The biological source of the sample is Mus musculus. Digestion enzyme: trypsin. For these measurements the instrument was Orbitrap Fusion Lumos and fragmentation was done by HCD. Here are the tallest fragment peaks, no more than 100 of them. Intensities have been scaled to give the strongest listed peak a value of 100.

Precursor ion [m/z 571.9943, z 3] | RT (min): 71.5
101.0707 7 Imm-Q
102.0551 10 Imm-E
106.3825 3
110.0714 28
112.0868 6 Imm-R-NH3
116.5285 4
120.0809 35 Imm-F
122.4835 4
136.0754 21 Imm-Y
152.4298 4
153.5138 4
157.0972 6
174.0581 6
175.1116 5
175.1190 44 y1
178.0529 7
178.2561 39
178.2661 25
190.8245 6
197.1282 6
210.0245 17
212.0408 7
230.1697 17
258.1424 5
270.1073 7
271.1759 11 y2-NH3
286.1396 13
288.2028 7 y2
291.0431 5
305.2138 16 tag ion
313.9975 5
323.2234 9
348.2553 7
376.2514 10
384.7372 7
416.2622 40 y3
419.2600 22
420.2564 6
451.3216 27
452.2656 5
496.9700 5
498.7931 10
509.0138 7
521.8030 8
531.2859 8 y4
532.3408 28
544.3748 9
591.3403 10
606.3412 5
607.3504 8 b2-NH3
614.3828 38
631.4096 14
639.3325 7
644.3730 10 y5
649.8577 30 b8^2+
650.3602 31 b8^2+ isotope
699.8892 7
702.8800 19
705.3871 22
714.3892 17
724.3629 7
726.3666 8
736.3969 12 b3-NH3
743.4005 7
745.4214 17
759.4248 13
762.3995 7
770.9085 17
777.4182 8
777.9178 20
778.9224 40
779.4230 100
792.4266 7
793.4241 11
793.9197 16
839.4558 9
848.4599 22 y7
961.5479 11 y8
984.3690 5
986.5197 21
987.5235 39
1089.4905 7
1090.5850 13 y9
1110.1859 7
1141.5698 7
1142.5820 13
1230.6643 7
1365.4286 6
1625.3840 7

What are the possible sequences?
[TMTpro]-YRELGFLDQLR
ID confidence: 0.99

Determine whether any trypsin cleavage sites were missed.
1, C-terminal to R2.

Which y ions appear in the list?
y1, y2, y3, y4, y5, y7, y8 and y9.

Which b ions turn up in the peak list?
b8.